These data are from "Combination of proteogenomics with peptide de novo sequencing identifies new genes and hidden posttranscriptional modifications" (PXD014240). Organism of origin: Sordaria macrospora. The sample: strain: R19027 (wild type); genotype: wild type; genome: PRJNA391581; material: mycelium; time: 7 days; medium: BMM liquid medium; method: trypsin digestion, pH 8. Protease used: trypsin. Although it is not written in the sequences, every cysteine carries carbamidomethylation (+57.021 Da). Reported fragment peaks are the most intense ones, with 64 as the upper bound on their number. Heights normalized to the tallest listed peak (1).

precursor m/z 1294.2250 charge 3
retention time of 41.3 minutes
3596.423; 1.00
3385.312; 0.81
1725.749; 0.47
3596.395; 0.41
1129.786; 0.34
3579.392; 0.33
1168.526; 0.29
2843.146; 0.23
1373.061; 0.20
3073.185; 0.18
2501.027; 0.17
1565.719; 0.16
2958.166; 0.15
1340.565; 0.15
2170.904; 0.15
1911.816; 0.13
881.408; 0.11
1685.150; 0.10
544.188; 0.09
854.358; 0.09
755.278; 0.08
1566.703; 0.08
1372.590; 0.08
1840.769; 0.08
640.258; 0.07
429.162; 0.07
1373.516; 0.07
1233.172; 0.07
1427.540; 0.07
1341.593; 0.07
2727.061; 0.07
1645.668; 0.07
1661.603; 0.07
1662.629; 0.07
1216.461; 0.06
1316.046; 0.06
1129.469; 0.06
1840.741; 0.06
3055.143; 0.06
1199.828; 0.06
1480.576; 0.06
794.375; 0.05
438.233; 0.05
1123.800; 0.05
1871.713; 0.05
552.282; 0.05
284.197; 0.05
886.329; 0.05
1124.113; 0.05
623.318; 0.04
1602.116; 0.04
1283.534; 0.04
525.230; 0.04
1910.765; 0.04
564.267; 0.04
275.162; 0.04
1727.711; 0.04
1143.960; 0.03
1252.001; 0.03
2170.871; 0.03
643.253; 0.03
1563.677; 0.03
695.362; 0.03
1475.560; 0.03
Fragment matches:
b3 284.197
internal PSED 429.162
y3 438.233
internal PNPSE 525.230
internal PSEDD 544.188
y4 552.282
y5 623.318
internal PNPSED 640.258
internal PSEDDV 643.253
y7 794.375
y16-H2O^2 854.358
y8 881.408
y11 1168.526
y33^3 1199.828
y12 1283.534
y13 1340.565
y15 1565.719
y31-NH3^2 1685.150
y16 1725.749
y17 1840.769
y18 1911.816
y20 2170.904
y23 2501.027
y25-NH3 2727.061
y26 2843.146
y27 2958.166
y28 3073.185
y33-H2O 3579.392
First choice: IAVPNPSEDDVNETNDCVADCPKGDGTESGNANYQK (0.99)
Precursor mass error: +2.5 ppm; Explained intensity: 44%; Bonds covered: 18 of 35; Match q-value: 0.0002; Protein match: Uncharacterized protein (SMACR_04854, A0A8S9A155); Position in protein: 55-90; Observed mass: 3879.653 Da; Residues the ladder does not order: I1-V3, P4-E8, V11-E13, T14-D16, C17-V18, P22-K23, G26-E28, G30-N31, Y34-K36